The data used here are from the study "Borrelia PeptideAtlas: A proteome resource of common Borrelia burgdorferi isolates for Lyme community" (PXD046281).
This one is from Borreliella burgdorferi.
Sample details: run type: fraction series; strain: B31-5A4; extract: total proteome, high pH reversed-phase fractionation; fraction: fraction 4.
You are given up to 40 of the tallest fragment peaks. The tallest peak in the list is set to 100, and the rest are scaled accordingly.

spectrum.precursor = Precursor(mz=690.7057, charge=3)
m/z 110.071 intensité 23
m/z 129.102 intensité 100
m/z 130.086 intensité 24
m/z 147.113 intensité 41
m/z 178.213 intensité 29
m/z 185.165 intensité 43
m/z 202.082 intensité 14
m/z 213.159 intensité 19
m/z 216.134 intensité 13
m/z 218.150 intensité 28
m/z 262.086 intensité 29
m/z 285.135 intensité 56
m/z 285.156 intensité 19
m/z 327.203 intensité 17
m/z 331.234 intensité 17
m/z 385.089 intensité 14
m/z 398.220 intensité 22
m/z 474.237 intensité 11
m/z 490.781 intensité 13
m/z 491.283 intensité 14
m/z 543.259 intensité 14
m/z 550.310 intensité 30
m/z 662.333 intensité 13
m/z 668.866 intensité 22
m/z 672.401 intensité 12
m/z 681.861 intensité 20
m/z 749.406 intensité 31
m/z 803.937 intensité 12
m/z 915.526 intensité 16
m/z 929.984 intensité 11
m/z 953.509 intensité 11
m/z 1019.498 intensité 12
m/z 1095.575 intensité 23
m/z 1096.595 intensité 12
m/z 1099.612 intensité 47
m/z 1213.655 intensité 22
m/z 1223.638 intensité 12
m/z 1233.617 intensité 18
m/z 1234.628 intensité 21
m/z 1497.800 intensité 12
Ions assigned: 129.102 y1-H2O, 130.086 y1-NH3, 147.113 y1, 185.165 a2, 202.082 int(SN), 213.159 b2, 218.150 y2, 262.086 int(NM[Oxidation]), 285.156 int(NGL), 327.203 b3, 331.234 y3, 474.237 b4, 550.310 y10^2, 749.406 y14^2, 915.526 y8, 1099.612 y10, 1213.655 y11, 1497.800 y14
Plausible peptides:
  VLNM[Oxidation]VNGLNPSNKDQVLAK | 0.99
Molecular formula: C88H152N26O29S; Bonds covered: 10 of 18